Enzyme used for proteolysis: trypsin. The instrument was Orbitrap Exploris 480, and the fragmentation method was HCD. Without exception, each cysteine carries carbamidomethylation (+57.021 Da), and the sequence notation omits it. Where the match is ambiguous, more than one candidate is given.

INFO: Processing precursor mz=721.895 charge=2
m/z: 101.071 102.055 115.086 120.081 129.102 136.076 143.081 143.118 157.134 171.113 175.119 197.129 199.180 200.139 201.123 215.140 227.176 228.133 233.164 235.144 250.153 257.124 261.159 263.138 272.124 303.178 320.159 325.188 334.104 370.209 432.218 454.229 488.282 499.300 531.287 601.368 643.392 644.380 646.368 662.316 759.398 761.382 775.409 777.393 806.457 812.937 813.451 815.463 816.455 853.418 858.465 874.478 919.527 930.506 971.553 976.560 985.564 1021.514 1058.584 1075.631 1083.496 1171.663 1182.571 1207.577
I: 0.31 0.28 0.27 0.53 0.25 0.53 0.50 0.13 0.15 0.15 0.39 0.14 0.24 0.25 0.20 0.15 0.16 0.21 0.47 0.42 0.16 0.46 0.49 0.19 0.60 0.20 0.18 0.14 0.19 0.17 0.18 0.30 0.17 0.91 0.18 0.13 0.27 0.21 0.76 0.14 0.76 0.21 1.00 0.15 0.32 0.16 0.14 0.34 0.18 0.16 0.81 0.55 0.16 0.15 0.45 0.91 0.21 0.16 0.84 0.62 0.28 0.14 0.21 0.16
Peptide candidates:
1) AAELSLVDIVEQR (99%)
Calculated mass: 1441.7777 Da; Backbone bonds with an ion: 11 of 12; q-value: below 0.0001; Measured neutral mass: 1441.775 Da; Order not shown by the fragments: none
Fragment assignments: imm Q (101.071), imm E (102.055), a2 (115.086), b2 (143.081), y1 (175.119), b3 (272.124), y2 (303.178), y3 (432.218), b5-H2O (454.229), y4 (531.287), y5 (644.380), y6 (759.398), y7 (858.465), y8 (971.553), y9 (1058.584), y10 (1171.663)
Likely co-fragmented peptide: LGDGNGLDVIEAIR (2+, m/z 721.39): b2 (171.113), y4 (488.282), y5 (601.368), y7 (815.463), y9 (985.564)